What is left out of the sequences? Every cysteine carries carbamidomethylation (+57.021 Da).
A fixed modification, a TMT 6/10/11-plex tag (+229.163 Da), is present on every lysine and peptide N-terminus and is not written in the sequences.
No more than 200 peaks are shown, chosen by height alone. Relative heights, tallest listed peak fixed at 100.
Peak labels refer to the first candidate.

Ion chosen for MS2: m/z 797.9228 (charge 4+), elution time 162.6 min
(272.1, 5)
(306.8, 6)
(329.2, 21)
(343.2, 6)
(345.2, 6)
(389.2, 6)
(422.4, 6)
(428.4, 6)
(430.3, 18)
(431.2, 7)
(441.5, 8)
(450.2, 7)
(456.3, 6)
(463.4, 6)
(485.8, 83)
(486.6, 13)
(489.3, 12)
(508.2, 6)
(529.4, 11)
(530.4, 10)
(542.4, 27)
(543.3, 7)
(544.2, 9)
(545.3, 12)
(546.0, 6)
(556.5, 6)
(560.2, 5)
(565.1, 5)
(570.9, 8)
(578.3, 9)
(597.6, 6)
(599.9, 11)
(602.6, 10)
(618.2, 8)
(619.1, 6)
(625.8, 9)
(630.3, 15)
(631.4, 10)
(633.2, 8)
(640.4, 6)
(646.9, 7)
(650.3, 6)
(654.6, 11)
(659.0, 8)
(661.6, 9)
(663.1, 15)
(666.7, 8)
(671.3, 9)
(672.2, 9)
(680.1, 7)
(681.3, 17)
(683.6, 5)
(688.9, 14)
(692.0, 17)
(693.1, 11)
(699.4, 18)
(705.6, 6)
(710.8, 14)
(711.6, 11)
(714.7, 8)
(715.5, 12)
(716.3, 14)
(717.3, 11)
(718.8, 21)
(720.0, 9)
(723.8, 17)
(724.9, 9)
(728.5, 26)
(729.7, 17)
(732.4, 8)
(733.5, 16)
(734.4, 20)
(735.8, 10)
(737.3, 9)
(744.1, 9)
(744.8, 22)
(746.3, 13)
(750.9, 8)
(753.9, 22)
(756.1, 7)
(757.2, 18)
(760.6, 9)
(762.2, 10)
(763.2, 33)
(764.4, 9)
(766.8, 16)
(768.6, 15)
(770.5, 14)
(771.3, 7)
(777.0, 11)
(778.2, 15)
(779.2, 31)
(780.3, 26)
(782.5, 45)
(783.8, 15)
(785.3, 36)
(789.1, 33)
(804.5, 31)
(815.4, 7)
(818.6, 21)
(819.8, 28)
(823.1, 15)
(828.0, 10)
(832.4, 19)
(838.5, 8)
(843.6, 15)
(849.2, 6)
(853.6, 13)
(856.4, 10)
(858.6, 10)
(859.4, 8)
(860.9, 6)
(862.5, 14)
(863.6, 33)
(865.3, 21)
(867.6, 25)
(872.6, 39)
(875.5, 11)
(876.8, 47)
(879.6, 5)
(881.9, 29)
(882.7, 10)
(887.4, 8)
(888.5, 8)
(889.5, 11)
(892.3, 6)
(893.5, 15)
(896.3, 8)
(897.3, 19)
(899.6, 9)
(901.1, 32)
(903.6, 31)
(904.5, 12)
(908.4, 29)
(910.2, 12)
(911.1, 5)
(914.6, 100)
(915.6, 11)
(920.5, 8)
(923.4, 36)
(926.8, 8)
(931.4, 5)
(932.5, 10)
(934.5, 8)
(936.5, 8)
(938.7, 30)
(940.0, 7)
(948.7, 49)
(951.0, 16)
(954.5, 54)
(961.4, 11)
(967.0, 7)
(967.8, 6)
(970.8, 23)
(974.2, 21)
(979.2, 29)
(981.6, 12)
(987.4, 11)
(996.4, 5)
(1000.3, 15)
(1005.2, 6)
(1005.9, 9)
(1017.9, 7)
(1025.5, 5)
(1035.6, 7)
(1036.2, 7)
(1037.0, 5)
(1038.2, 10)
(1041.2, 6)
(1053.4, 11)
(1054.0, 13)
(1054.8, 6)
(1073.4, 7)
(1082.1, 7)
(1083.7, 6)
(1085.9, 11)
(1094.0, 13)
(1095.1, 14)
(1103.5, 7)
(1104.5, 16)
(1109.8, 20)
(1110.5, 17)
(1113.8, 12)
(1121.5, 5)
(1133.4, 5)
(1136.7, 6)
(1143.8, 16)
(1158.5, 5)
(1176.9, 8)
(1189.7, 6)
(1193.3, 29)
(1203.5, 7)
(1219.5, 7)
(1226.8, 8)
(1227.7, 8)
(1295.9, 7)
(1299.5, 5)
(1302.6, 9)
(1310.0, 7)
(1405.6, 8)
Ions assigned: [(272.1, "y2+"), (329.2, "y3+"), (430.3, "y4+"), (529.4, "y5+"), (630.3, "y6+"), (804.5, "y8+"), (903.6, "y9+"), (737.3, "y14++"), (867.6, "y16++"), (981.6, "y18++"), (544.2, "b3+"), (899.6, "b6+"), (1083.7, "b8+"), (1227.7, "b10+"), (979.2, "b16++"), (1143.8, "b19++"), (1193.3, "b20++"), (858.6, "b14++ or y16-H2O++"), (431.2, "y4+ M+1"), (904.5, "y9+ M+1")]
Call: SVQIQNALGSDIIM(+15.99)QLDDVVSSTVTGPR 90%
Formula: C132[13C]4H231N36[15N]O48S
Theoretical neutral mass: 3187.6597 Da
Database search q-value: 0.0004
Protein: Queuine tRNA-ribosyltransferase catalytic subunit 1 (QTRT1, Q9BXR0)
Position in protein: 143-170
Organism: Homo sapiens
Residues the ladder does not order: S1-Q3, I4-N6, A7-L8, G9-S10, D11-I12, I13-M14, Q15-L16, D17-V19, P27-R28

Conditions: Organism(s): Homo sapiens. The sample: fraction: 18. Digested with trypsin. Fragment spectra were generated by CID and measured on Orbitrap Fusion Lumos. The fragment scans are low resolution (about ±0.5 m/z).